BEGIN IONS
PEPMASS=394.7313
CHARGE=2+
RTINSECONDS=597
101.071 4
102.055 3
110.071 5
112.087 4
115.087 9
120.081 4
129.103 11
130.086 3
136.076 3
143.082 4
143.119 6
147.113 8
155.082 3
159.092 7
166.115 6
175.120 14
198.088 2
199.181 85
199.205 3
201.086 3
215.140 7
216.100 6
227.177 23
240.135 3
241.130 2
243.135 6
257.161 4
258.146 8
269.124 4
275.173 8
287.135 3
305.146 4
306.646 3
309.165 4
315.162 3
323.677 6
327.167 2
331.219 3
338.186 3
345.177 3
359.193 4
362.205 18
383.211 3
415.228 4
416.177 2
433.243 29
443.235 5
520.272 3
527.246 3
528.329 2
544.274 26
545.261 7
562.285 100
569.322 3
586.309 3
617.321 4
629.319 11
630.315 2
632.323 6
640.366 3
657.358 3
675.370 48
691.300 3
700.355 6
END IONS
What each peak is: y1 = 147.113; y2 = 275.173; y3 = 362.205; y4 = 433.243; y5 = 562.285; y6 = 675.370; y6^2+ = 338.186; b2 = 227.177; y1-18 = 129.103; y1-17 = 130.086; y2-18 = 257.161; y2-17 = 258.146; y3-17 = 345.177; y4-18 = 415.228; y5-18 = 544.274; y5-17 = 545.261; y6-18 = 657.358; a2 = 199.181; internal SQ-18 = 198.088; internal EA = 201.086; internal LE-28 = 215.140; internal SQ = 216.100; internal LE = 243.135; internal ASQ-18 = 269.124; internal ASQ = 287.135; internal EASQ = 416.177; imm(Q) = 101.071; imm(E) = 102.055
Match: LLEASQK
Certainty: very strong, 99%
Other contenders: none
Modifications: none | Molecular formula: C34H61N9O12 | Mass error: +5.2 ppm | Intensity explained: 73% | Bonds covered: 6 of 6 | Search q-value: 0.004 | Stretches of unproven order: none

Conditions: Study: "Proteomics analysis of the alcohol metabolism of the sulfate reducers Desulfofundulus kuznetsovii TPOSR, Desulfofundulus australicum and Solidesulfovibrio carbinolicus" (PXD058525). Recorded for this sample: material: cells; genotype: wild type; treatment: electron donor: methanol; dose: 20 mM; medium: sulfate basal medium with cobalt and vitamin B12; time: mid-exponential phase. Digest: trypsin. Precursors were fragmented using HCD; instrument: Orbitrap Exploris 480.